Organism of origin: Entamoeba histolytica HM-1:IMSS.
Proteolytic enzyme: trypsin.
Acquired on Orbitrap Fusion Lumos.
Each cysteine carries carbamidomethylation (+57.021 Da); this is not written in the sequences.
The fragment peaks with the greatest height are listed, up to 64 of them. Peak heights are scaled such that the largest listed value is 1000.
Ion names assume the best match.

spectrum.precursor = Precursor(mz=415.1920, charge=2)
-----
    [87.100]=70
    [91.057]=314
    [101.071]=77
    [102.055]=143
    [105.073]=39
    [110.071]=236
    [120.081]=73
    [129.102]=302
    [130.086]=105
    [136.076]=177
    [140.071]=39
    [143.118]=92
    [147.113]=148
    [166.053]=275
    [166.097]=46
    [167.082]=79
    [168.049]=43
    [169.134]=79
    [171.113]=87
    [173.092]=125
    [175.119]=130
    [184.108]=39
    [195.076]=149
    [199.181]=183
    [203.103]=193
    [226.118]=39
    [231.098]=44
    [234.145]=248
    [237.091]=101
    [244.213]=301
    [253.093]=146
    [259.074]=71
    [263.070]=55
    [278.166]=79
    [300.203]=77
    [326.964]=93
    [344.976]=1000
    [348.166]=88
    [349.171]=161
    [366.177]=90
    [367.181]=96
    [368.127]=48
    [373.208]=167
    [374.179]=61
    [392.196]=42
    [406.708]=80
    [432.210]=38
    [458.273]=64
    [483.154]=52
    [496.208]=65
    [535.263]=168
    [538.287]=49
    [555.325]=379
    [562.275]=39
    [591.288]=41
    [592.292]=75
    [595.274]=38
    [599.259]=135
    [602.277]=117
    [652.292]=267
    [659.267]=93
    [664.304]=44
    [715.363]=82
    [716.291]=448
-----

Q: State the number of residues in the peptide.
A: 7 residues in total.

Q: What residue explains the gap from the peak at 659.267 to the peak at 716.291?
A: The gap comes to 57.024. The residue that fits is glycine (G), residue mass 57.021.

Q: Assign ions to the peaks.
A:
ion	m/z
y1 +K	147.113
y2 +S	234.145
y3 +N(+0.98)	349.171
y4 +M(+15.99)	496.208
y5 +Y	659.267
y6 +G	716.291
b2 +IG	171.113
y1-H2O	129.102
y1-NH3	130.086
y4-CH4SO	432.210
y5-CH4SO	595.274
y6-CH4SO	652.292
a2	143.118
Imm-Y	136.076

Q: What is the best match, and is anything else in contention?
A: {"IGYM(+15.99)N(+0.98)SK": "near certain"}

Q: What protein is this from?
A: Protein transport protein Sec24, putative (EHI_048310, A0A8U0WPL7), residues 543 to 549.

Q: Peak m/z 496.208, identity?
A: For m/z 496.208, the assignment is y4: the last 4 residues (MNSK), charge 1+.

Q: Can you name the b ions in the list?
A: b2.

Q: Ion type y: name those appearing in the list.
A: y1, y2, y3, y4, y5 and y6.